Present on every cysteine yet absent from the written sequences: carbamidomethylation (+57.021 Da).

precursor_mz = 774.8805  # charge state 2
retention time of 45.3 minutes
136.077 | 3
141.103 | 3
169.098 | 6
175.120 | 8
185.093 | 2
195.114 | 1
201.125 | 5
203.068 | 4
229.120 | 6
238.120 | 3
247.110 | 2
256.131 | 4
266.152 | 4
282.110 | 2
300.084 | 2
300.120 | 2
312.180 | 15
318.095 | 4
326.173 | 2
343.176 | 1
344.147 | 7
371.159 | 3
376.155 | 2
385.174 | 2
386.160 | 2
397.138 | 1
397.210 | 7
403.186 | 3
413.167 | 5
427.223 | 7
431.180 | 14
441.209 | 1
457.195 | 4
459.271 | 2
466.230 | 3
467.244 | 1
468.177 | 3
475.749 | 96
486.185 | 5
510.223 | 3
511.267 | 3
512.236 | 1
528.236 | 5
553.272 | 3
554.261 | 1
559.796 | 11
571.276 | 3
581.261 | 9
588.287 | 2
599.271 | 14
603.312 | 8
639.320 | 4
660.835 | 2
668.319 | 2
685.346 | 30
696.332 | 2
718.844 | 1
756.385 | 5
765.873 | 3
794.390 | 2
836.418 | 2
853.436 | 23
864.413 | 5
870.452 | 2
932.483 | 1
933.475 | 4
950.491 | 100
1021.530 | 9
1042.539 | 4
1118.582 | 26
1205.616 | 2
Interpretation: LDDSPAPPAPFEHR
Assignment confidence: 0.99
Modified residues: none; Calculated monoisotopic mass: 1547.7369 Da; Error: +6.2 ppm; Intensity explained: 89%; Bonds covered: 11 of 13; Protein: Myosin light chain kinase 3 (MYLK3, Q32MK0); Residues: 487-500; Taxon: Homo sapiens; Precursor neutral mass: 1547.746 Da
Annotation:
int(PA-CO)	141.103
int(PA)	169.098
y1	175.120
int(SP)	185.093
int(PP)	195.114
a2	201.125
int(DS)	203.068
b2	229.120
int(SPA-H2O)	238.120
int(SPA)	256.131
int(PAP)	266.152
int(DSP-H2O)	282.110
int(DDS-H2O)	300.084
int(DSP)	300.120
y2	312.180
int(DDS)	318.095
b3	344.147
int(DSPA)	371.159
a4	403.186
b4-H2O	413.167
y7++	427.223
b4	431.180
y8++	475.749
b5-H2O	510.223
y9++	511.267
b5	528.236
y10++	559.796
a6	571.276
b6-H2O	581.261
y4	588.287
b6	599.271
y11++	603.312
int(PPAPFE)	639.320
y5-NH3	668.319
y5	685.346
b7	696.332
y6	756.385
prec-H2O++	765.873
y7-NH3	836.418
y7	853.436
b9	864.413
y8-H2O	932.483
y8	950.491
y9	1021.530
y10	1118.582
y11	1205.616

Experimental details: This sample is of Homo sapiens origin. MS/MS fragmentation: HCD.